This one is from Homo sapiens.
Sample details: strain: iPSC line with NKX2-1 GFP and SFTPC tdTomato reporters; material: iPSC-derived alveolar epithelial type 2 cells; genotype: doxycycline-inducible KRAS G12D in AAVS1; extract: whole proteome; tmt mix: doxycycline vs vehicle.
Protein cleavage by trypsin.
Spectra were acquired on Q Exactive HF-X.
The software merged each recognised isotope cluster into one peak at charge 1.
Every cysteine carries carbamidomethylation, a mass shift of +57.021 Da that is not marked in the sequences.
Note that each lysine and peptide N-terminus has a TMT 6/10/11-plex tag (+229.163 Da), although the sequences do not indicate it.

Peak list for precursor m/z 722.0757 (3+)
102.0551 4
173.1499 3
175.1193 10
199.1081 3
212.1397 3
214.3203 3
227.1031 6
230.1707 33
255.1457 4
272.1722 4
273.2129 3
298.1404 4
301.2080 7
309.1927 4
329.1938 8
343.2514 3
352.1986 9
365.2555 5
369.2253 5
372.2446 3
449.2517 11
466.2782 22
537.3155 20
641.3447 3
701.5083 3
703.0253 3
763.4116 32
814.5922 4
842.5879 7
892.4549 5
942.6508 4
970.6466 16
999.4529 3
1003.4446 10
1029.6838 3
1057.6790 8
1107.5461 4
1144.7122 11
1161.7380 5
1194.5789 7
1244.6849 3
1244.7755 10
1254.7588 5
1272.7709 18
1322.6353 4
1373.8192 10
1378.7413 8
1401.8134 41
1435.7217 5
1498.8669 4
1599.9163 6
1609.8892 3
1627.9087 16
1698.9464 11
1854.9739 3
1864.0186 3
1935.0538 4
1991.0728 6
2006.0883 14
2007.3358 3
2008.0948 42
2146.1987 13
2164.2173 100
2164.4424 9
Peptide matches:
- AAKLQSSQEPEAPPPR | 99%
Mods: only the fixed ones | Formula: C89[13C]8H160N24[15N]2O29 | Calculated monoisotopic mass: 2163.2054 Da | Explained intensity: 76% | Source protein: Melanoma-associated antigen D2 (MAGED2, Q9UNF1) | Residues: 259-274 | Protein's organism: Homo sapiens | Neutral mass: 2163.205 Da
Ion assignments: 102.0551 imm E, 175.1193 y1+, 199.1081 int EP-CO, 227.1031 int EP, 230.1707 whole tag, 255.1457 y2-NH3+, 272.1722 y2+, 273.2129 a1+, 298.1404 int PEA, 301.2080 b1+, 352.1986 y3-NH3+, 365.2555 b3++, 369.2253 y3+, 372.2446 b2+, 449.2517 y4-NH3+, 466.2782 y4+, 537.3155 y5+, 701.5083 a3+, 763.4116 y7+, 814.5922 a4+, 842.5879 b4+, 892.4549 y8+, 942.6508 a5+, 970.6466 b5+, 1029.6838 a6+, 1057.6790 b6+, 1107.5461 y10+, 1144.7122 b7+, 1194.5789 y11+, 1244.7755 a8+, 1254.7588 b8-H2O+, 1272.7709 b8+, 1322.6353 y12+, 1373.8192 a9+, 1401.8134 b9+, 1435.7217 y13+, 1498.8669 b10+, 1599.9163 a11+, 1609.8892 b11-H2O+, 1627.9087 b11+, 1698.9464 b12+, 1864.0186 y15+, 2164.2173 p+